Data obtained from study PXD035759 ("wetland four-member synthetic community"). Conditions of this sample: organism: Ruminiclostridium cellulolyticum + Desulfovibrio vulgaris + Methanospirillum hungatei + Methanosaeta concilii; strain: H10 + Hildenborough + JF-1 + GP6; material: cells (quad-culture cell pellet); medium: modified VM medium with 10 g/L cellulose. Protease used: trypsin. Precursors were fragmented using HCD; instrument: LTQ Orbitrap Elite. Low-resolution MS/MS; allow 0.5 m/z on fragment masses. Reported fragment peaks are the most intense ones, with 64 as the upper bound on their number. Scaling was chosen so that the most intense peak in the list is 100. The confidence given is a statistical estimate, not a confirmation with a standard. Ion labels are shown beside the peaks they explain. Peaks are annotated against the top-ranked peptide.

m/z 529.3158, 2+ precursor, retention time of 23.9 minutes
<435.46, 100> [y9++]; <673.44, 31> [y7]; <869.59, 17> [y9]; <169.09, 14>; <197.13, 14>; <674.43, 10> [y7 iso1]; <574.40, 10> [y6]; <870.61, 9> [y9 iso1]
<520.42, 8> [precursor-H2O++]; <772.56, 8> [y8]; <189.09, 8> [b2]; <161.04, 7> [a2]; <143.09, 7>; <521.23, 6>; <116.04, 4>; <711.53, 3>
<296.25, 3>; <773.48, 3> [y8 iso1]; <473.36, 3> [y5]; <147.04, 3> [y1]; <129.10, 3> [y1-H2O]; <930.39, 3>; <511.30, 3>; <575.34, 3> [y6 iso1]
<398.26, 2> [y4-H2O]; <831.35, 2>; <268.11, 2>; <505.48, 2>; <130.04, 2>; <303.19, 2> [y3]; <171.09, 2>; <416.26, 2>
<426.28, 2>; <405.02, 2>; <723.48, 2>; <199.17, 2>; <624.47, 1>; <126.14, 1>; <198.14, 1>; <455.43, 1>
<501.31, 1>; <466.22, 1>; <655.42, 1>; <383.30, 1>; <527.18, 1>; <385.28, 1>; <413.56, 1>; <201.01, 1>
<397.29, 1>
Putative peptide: STPVVTGLGVK
Probability: 99%
Formula: C47H84N12O15
Precursor mass error: -0.8 ppm
Matched intensity: 72%
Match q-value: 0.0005
From protein: Cellulosome anchoring protein cohesin region (Ccel_0728, B8I7V0)
Organism: Ruminiclostridium cellulolyticum
Precursor neutral mass: 1056.617 Da
Cleavage: one end was not made by the enzyme
Stretches of unproven order: S1-T2, G7-L8, G9-V10